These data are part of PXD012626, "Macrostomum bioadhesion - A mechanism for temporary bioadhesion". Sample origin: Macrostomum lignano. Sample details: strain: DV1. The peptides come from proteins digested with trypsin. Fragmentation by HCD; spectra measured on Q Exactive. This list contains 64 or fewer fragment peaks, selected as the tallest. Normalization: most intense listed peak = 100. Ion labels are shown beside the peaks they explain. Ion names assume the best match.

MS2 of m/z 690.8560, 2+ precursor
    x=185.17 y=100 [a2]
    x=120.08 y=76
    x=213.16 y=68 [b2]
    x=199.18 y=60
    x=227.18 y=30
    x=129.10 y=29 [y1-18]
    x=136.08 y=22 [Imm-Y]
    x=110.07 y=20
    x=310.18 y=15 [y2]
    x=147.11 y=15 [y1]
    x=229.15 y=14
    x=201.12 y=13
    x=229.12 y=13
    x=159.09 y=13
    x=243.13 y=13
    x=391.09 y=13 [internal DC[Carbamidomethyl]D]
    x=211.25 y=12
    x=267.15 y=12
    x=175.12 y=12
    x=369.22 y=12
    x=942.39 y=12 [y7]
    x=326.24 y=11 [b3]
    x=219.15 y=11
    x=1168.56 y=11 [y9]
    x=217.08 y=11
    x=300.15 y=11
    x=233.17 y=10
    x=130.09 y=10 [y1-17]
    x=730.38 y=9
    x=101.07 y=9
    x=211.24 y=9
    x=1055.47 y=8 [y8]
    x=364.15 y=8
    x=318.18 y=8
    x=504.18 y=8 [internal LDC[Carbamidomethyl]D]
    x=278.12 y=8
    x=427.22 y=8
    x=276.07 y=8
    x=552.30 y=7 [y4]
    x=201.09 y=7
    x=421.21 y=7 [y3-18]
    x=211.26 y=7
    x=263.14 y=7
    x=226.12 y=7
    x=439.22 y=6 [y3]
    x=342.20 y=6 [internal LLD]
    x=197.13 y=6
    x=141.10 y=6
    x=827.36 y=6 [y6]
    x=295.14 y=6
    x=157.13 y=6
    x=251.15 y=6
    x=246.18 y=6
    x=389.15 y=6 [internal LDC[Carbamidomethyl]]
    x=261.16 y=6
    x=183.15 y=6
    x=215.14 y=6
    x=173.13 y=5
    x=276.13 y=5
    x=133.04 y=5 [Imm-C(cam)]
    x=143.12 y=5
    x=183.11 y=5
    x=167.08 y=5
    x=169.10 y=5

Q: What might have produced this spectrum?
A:
  IVLLDC[Carbamidomethyl]DLEYK, probability 0.99

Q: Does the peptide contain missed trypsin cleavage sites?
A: None present.